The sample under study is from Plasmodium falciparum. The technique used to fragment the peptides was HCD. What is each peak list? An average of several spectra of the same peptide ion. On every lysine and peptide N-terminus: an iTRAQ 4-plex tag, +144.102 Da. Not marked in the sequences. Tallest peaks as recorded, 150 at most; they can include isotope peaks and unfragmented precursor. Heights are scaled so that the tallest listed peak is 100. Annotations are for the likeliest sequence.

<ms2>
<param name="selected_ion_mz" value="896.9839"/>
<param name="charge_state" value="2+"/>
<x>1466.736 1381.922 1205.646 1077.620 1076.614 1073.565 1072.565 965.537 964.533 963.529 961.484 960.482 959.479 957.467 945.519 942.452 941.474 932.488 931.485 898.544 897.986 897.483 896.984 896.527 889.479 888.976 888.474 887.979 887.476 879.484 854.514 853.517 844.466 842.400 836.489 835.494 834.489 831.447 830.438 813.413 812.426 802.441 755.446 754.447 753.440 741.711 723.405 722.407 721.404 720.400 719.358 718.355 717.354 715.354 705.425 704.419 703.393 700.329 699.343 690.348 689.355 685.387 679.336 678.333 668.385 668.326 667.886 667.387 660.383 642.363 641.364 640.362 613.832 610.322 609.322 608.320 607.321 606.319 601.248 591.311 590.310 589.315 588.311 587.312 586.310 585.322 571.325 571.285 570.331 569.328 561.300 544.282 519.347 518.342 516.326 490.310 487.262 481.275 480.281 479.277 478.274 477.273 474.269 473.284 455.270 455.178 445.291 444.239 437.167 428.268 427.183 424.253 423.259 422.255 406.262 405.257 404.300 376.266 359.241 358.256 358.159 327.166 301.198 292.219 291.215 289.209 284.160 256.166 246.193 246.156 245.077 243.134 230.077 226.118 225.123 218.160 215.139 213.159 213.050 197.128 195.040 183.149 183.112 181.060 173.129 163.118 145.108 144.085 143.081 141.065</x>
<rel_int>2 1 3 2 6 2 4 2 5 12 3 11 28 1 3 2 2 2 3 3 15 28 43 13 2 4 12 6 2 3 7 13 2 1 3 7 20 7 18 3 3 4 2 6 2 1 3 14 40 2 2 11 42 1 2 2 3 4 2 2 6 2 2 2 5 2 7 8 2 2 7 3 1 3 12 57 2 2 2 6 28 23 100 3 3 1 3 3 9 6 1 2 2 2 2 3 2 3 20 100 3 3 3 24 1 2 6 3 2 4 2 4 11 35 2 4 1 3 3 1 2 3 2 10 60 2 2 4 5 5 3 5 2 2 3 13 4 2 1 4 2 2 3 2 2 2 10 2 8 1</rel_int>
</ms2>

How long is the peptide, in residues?
The peptide is 13 residues long.

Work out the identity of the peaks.
291.215 [y1]; 422.255 [y2]; 479.277 [y3]; 608.320 [y4]; 721.404 [y5]; 834.489 [y6]; 963.529 [y7]; 1076.614 [y8]; 1205.646 [y9]; 246.156 [b1]; 359.241 [b2]; 473.284 [b3]; 588.311 [b4]; 717.354 [b5]; 830.438 [b6]; 959.479 [b7]; 1072.565 [b8]; 590.310 [y4-H2O]; 703.393 [y5-H2O]; 945.519 [y7-H2O]; 455.270 [b3-H2O]; 571.285 [b4-NH3]; 699.343 [b5-H2O]; 700.329 [b5-NH3]; 812.426 [b6-H2O]; 813.413 [b6-NH3]; 941.474 [b7-H2O]; 942.452 [b7-NH3]; 218.160 [a1]; 445.291 [a3]; 689.355 [a5]; 802.441 [a6]; 931.485 [a7]; 887.979 [p-H2O++]; 888.474 [p-NH3++]; 896.984 [p++]; 215.139 [int(EL-CO)]; 225.123 [int(EL-H2O)]; 230.077 [int(ND)]; 243.134 [int(EL)]; 245.077 [int(DE)]; 358.159 [int(DEL)]; 145.108 [tag ion]; 292.219 [y1 isotope]; 423.259 [y2 isotope]; 480.281 [y3 isotope]; 589.315 [b4 isotope]; 591.311 [y4-H2O isotope]; 609.322 [y4 isotope]; 610.322 [y4 2nd isotope]; 690.348 [a5 isotope]; 718.355 [b5 isotope]; 719.358 [b5 2nd isotope]; 722.407 [y5 isotope]; 723.405 [y5 2nd isotope]; 831.447 [b6 isotope]; 835.494 [y6 isotope]; 836.489 [y6 2nd isotope]; 888.976 [p-NH3++ isotope]; 889.479 [p-NH3++ 2nd isotope]; 897.483 [p++ isotope]; 897.986 [p++ 2nd isotope]; 932.488 [a7 isotope]; 960.482 [b7 isotope]; 961.484 [b7 2nd isotope]; 964.533 [y7 isotope]; 965.537 [y7 2nd isotope]; 1073.565 [b8 isotope]; 1077.620 [y8 isotope]

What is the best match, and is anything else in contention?
TLNDELEIIEGMK
Posterior probability: 99%
Alternatives: none in contention

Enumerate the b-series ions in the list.
b1, b2, b3, b4, b5, b6, b7 and b8.

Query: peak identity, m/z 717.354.
Ion: b5. m/z: 717.354. Corresponds to the first 5 residues (TLNDE), charge 1+.

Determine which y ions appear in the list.
y1, y2, y3, y4, y5, y6, y7, y8 and y9.